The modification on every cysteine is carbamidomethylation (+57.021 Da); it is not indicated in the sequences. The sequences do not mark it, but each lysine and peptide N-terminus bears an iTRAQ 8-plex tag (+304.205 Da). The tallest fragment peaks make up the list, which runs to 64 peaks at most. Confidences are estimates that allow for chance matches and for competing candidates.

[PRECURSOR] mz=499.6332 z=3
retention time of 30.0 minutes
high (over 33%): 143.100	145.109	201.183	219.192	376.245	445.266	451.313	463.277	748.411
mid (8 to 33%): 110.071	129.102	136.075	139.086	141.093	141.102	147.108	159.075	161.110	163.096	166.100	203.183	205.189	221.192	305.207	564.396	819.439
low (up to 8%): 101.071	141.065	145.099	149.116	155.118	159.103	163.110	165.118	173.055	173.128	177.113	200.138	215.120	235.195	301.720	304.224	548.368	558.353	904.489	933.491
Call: ASIGDANIK [0.99]
Modified residues: only the fixed ones
Chemical formula: C51[13C]14H113N17[15N]2O20
Monoisotopic mass: 1495.8820 Da
Precursor error: -2.8 ppm
Intensity explained: 43%
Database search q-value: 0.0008
Protein match: Maternal protein exuperantia (exu, P28750)
Residues: 177-185
Order taken from the database: I3-D5
Fragment matches:
internal-GD 173.055
whole tag 305.207
b1 376.245
b2-H2O 445.266
y1 451.313
b2 463.277
a3 548.368
b3-H2O 558.353
y2 564.396
b5 748.411
b6 819.439
y6-NH3 904.489
b7 933.491

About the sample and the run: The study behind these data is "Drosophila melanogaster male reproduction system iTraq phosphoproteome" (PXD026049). Sample: Drosophila melanogaster. The sample: material: male reproductive system (testis, accessory gland, ejaculatory duct, ejaculatory bulb); extract: TiO2 phosphopeptide enrichment; mixed conditions: Wolbachia wMel-infected and uninfected males, 3 replicates each. Enzymatic digestion was performed using trypsin. The peptide ions were fragmented by HCD; the mass spectrometer was Q Exactive HF.